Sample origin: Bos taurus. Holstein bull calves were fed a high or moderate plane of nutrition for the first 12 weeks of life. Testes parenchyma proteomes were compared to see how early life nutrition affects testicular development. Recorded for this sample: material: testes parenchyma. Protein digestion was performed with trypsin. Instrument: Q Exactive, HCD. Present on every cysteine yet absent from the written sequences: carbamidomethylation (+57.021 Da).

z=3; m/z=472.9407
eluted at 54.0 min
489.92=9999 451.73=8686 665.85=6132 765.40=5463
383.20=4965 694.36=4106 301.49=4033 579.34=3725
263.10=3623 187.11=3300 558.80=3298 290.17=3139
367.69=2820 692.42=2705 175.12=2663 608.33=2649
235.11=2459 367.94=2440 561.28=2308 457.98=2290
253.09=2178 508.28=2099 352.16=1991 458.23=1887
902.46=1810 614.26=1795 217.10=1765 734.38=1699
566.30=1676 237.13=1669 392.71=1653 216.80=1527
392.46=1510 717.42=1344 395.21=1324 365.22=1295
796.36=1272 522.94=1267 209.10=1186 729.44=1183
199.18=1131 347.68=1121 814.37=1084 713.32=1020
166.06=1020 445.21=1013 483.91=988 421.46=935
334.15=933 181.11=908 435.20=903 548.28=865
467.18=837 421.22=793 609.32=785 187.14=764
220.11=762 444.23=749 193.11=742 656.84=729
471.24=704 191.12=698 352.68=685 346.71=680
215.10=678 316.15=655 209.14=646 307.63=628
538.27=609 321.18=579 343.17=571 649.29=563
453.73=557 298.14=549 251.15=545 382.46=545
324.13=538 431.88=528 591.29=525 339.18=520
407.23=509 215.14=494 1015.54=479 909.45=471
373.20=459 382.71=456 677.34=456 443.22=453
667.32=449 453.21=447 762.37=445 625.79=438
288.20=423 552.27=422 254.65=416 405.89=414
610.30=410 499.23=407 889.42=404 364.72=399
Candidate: VVRNAGQIAGYLR (prob. 90%)
Mods: none | Formula: C62H105N21O17 | Precursor mass error: +0.4 ppm | Matched intensity: 9% | Bond coverage: 4 of 12 | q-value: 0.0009 | Taxon: Bos taurus | Observed mass: 1415.800 Da | Order taken from the database: V1-Q7, G10-L12
Peak identities: [(175.12, "y1+"), (254.65, "y4++"), (579.34, "y5+"), (290.17, "y5++"), (692.42, "y6+"), (346.71, "y6++")]